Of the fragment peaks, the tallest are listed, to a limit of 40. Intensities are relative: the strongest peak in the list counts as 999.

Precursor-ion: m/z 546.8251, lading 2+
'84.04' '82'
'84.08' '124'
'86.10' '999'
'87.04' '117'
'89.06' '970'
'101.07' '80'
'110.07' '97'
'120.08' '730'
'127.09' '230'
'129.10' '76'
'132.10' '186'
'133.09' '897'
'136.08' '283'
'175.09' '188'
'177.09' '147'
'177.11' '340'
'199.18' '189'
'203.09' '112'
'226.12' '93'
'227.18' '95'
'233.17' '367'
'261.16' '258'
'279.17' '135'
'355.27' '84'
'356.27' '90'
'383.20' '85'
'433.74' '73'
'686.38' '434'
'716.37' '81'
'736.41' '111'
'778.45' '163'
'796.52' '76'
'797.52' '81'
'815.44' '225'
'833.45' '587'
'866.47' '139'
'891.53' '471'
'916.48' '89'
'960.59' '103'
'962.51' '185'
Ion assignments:
y1 +L: 132.10
y3 +HN: 383.20
y7: 866.47
y7++: 433.74
b2 +LI: 227.18
a2: 199.18
Imm-E-H2O: 84.04
Imm-L/I: 86.10
Imm-Q: 101.07
Imm-H: 110.07
Best match: LIQELIHNL (90%)
Bonds covered: 3 of 8
Protein match: Protein polybromo-1 (PBRM1, Q86U86)
Precursor neutral mass: 1091.636 Da
Stretches of unproven order: Q3-I6, H7-N8

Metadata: Organism: Homo sapiens. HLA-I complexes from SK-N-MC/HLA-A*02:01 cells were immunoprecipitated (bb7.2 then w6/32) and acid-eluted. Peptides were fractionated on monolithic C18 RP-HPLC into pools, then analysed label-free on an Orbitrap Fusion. Peptides analyzed as is, no protease digest. Peptides were fragmented with HCD and the spectra were recorded on Orbitrap Fusion.